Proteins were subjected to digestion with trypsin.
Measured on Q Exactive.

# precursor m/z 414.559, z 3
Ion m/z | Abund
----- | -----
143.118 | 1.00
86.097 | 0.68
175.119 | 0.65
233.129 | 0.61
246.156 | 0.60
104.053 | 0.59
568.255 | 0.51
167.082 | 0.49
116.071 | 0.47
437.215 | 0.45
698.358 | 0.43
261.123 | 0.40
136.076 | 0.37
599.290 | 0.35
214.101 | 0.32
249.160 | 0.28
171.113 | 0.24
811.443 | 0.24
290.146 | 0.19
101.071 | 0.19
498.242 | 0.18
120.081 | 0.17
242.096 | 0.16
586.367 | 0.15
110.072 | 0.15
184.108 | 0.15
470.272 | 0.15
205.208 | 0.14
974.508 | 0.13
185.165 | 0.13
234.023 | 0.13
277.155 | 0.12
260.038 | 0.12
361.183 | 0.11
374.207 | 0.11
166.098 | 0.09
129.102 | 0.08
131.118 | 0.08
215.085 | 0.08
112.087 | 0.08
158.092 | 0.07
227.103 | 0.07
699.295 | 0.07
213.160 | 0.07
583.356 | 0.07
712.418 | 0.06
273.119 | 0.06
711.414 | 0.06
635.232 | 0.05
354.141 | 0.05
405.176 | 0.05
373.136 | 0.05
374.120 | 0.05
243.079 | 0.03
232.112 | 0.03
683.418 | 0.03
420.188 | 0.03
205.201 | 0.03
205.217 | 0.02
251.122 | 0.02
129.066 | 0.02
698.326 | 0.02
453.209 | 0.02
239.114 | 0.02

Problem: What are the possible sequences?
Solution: AVPYIVTHDAR
Posterior probability: 0.99
Also possible: none found

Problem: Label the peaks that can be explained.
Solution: imm. L/I (86.10), imm. H (110.07), imm. R-NH3 (112.09), imm. Y (136.08), a2 (143.12), y1-NH3 (158.09), b2 (171.11), y1 (175.12), IV-CO internal (185.17), IV internal (213.16), PY-CO internal (233.13), TH internal (239.11), y2 (246.16), YI-CO internal (249.16), PY internal (261.12), YI internal (277.16), THD internal (354.14), y3 (361.18), PYI internal (374.21), VTHD internal (453.21), y4 (498.24), y5 (599.29), y6 (698.36), y7 (811.44), y8 (974.51)

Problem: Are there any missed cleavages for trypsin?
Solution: No site was missed.